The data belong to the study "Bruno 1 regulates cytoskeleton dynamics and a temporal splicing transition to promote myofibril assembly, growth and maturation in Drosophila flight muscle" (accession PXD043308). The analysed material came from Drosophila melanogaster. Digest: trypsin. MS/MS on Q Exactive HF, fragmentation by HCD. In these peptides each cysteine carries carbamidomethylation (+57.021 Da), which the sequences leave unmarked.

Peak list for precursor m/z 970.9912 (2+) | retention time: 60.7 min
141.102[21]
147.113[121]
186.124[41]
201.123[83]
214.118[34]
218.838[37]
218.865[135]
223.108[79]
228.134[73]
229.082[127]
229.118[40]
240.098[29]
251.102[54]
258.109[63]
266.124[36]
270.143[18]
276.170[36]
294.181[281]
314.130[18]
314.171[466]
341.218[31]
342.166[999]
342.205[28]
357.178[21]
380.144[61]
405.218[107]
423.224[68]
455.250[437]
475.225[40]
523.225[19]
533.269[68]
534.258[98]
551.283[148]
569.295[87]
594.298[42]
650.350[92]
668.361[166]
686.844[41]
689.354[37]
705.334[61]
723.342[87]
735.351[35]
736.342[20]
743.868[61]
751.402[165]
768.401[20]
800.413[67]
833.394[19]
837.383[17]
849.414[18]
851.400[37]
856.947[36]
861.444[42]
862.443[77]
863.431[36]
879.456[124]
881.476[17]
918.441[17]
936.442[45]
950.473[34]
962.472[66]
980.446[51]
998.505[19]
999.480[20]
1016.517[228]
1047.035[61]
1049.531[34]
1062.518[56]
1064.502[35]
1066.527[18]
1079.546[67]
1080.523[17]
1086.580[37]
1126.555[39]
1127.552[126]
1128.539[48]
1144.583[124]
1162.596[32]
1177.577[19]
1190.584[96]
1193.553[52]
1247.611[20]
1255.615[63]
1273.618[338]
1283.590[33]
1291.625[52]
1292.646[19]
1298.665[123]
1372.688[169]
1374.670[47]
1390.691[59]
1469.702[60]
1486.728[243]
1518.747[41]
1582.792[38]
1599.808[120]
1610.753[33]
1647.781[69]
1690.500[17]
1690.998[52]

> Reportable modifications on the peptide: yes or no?
Yes, the peptide carries acetylation on the N-terminus.

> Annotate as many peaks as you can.
147.113 y1 +K | 294.181 y2 +F | 423.224 y3 +E | 551.283 y4 +Q | 650.350 y5 +V | 751.402 y6 +T | 879.456 y7 +Q | 1016.517 y8 +H | 1144.583 y9 +Q | 1273.618 y10 +E | 1372.688 y11 +V | 686.844 y11^2 | 1486.728 y12 +N | 743.868 y12^2 | 1599.808 y13 +L | 800.413 y13^2 | 856.947 y14^2 +I | 229.082 b2 +[Acetyl]-AD | 342.166 b3 +I | 455.250 b4 +L | 569.295 b5 +N | 668.361 b6 +V | 1062.518 b9 +EQH | 1190.584 b10 +Q | 1291.625 b11 +T | 1390.691 b12 +V | 1518.747 b13 +Q | 1647.781 b14 +E | 276.170 y2-H2O | 405.218 y3-H2O | 533.269 y4-H2O | 534.258 y4-NH3 | 861.444 y7-H2O | 998.505 y8-H2O | 999.480 y8-NH3 | 1126.555 y9-H2O | 1127.552 y9-NH3 | 1255.615 y10-H2O | 1469.702 y12-NH3 | 735.351 y12-NH3^2 | 1582.792 y13-NH3 | 314.171 a3 | 962.472 precursor-NH3^2 | 186.124 int(NV-CO) | 201.123 int(TV) | 214.118 int(NV) | 228.134 int(LN) | 229.118 int(DI) | 240.098 int(EQ-H2O) | 258.109 int(EQ) | 266.124 int(QH) | 341.218 int(ILN) | 342.205 int(DIL) | 357.178 int(VEQ) | 523.225 int(EQHQ)

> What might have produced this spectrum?
[Acetyl]-ADILNVEQHQTVQEFK 0.99

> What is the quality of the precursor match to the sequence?
m/z (calc) = 970.9893; error = +2.0 ppm.

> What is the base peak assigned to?
That's b3 at m/z 342.166, in other words the first 3 residues (ADI), charge 1+.

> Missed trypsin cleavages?
Missed cleavages: none.

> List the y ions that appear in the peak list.
y1, y2, y3, y4, y5, y6, y7, y8, y9, y10, y11, y12, y13 and y14.